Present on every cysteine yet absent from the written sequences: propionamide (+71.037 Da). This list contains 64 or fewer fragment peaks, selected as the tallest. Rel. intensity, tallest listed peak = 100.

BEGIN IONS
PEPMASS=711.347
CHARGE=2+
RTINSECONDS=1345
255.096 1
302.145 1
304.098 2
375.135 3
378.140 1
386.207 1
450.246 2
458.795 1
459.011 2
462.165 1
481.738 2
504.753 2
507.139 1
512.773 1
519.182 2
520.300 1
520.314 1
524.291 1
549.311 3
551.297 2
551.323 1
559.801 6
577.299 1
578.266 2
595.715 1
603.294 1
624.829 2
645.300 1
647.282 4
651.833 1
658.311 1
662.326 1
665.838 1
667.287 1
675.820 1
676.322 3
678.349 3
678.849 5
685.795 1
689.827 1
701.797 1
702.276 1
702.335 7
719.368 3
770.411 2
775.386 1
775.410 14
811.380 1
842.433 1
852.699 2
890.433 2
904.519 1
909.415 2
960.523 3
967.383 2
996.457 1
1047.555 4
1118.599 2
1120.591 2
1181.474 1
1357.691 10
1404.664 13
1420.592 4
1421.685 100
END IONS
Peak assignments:
  450.246 y3 +QFR
  549.311 y4 +V
  678.349 y5 +E
  775.410 y6 +P
  960.523 y8 +GK
  1047.555 y9 +S
  524.291 y9++
  1118.599 y10 +A
  559.801 y10++
  304.098 b2 +CE
  375.135 b3 +A
  462.165 b4 +S
  519.182 b5 +G
  647.282 b6 +K
  551.297 y10-NH3++
  702.335 prec-H2O++
  1421.685 prec
Likeliest peptide: CEASGKPEVQFR (prob. 0.99)
Modifications: only the fixed ones; Theoretical neutral mass: 1420.6769 Da; Share of listed intensity explained: 62%; Bonds covered: 8 of 11; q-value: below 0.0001; Neutral mass: 1420.679 Da; Residues the ladder does not order: C1-E2, Q10-R12

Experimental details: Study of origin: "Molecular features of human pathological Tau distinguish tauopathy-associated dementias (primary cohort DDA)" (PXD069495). The biological source of the sample is Homo sapiens. Sample details: material: cerebral cortex; clinical group: chronic traumatic encephalopathy; extract: sarkosyl-insoluble fraction. Proteolysis: trypsin. Analysis was carried out on timsTOF Pro.